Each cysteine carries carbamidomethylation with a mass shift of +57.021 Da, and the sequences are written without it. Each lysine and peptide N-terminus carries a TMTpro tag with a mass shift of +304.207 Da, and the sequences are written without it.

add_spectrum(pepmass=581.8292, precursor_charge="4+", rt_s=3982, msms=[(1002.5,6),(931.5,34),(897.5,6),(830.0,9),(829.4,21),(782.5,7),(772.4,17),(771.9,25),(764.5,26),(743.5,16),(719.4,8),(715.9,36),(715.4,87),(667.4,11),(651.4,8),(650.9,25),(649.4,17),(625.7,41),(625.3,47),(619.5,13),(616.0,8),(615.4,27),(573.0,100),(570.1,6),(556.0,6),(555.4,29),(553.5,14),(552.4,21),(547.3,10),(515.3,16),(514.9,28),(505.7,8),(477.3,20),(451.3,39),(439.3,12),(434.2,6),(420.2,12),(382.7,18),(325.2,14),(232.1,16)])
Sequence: VIRPDGSTVAELDDTK
Estimated confidence: 0.99
Modified residues: only the fixed ones; Elemental formula: C88[13C]14H172N22[15N]4O34; Error: -0.1 ppm; Matched intensity: 37%; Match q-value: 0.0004; From protein: Putative peptidase (KY5_4292c, A0A291QBY5); Measured neutral mass: 2323.288 Da; Order taken from the database: V1-S7, T8-V9
Ion assignments: 451.3 y1 +K, 552.4 y2 +T, 667.4 y3 +D, 782.5 y4 +D, 515.3 b7^2, 615.4 b9^2 +TV, 650.9 b10^2 +A, 715.4 b11^2 +E, 771.9 b12^2 +L, 829.4 b13^2 +D, 649.4 y3-18, 764.5 y4-18

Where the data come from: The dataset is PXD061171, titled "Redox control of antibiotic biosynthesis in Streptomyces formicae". The sample analysed here came from Streptomyces formicae. The sample was digested using trypsin. Fragmentation: CID; instrument: Orbitrap Eclipse. Low-resolution MS/MS; allow 0.5 m/z on fragment masses.